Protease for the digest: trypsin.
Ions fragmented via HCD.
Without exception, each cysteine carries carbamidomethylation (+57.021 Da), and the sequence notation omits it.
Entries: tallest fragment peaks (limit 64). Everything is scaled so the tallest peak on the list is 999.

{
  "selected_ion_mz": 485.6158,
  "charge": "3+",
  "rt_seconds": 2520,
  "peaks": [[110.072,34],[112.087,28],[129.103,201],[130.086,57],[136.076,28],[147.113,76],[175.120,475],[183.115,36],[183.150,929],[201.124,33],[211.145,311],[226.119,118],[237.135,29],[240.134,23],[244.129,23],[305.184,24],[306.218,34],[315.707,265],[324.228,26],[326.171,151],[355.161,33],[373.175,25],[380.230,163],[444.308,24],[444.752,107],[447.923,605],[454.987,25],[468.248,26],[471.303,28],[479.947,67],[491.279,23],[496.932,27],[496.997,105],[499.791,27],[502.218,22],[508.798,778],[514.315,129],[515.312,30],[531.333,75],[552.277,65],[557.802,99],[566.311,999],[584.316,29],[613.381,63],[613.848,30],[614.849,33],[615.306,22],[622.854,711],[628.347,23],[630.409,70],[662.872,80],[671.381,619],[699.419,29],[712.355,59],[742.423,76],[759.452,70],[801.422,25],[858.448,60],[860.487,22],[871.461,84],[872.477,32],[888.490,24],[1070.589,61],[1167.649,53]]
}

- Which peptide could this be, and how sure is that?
    LPIDKEEVSLRR [0.99]

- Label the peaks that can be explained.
  566.311: y9++, 183.150: a2+, 508.798: y8++, 622.854: y10++, 671.381: y11++, 447.923: y11+++, 175.120: y1+, 211.145: b2+, 315.707: y5++, 380.230: y6++, 326.171: int. PID, 514.315: y4-NH3+, 444.752: y7++, 557.802: y9-NH3++, 871.461: y7-NH3+, 662.872: y11-NH3++, 742.423: y6-NH3+, 531.333: y4+, 759.452: y6+, 630.409: y5+, 479.947: precursor-NH3+++, 613.381: y5-NH3+, 712.355: int. PIDKEE, 183.115: int. SL-H2O, 306.218: b3-H2O+, 201.124: int. SL, 355.161: int. DKE-H2O, 613.848: y10-H2O++, 112.087: imm R-NH3, 499.791: y8-H2O++, 324.228: b3+, 373.175: int. DKE, 444.308: y3+, 888.490: y7+, 244.129: int. DK, 502.218: int. DKEE